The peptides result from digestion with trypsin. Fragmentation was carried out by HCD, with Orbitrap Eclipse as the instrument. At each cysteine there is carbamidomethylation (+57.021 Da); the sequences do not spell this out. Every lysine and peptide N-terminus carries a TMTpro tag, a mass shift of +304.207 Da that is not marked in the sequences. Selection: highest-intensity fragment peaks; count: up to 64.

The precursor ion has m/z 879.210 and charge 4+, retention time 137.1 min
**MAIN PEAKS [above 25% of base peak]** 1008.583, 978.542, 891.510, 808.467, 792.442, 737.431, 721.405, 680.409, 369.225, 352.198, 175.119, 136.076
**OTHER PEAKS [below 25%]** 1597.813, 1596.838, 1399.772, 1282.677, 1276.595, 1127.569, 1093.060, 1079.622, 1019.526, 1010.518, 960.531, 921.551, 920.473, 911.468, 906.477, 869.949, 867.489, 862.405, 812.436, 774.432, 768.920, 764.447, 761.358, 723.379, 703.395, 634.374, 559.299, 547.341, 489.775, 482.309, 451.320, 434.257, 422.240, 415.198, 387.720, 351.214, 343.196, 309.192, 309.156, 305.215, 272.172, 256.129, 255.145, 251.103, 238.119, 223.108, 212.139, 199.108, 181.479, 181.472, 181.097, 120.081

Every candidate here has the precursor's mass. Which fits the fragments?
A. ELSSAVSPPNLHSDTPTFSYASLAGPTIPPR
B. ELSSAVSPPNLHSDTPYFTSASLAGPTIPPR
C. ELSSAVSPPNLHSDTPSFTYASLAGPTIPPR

(A)

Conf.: 0.99
Ion assignments:
  737.431 y7
  808.467 y8
  369.225 y3
  792.442 b5
  978.542 b7
  136.076 Imm-Y
  891.510 b6
  352.198 y3-NH3
  680.409 y6
  1008.583 y10
  721.405 b4
  175.119 y1
  434.257 b1
  703.395 b4-H2O
  120.081 Imm-F
  1127.569 b19-H2O^2
  920.473 b15^2
  1010.518 b17-H2O^2
  869.949 b14^2
  960.531 b7-H2O
  547.341 b2
  911.468 b15-H2O^2
  309.156 internal PPN
  1079.622 y11
  774.432 b5-H2O
  255.145 y2-NH3
  634.374 b3
  181.097 internal TP-H2O
  921.551 y9
  223.108 internal SY-CO
  238.119 internal GPT-H2O
  812.436 b13^2
  422.240 internal PPNL
  343.196 internal ASLA
  482.309 y4
  764.447 a5
  1019.526 b17^2
  768.920 b12^2
  1399.772 b11
  251.103 internal SY
  559.299 internal PPNLH
  1093.060 b18^2
  199.108 internal TP
  351.214 y3-H2O
  272.172 y2
  305.215 whole tag
  256.129 internal GPT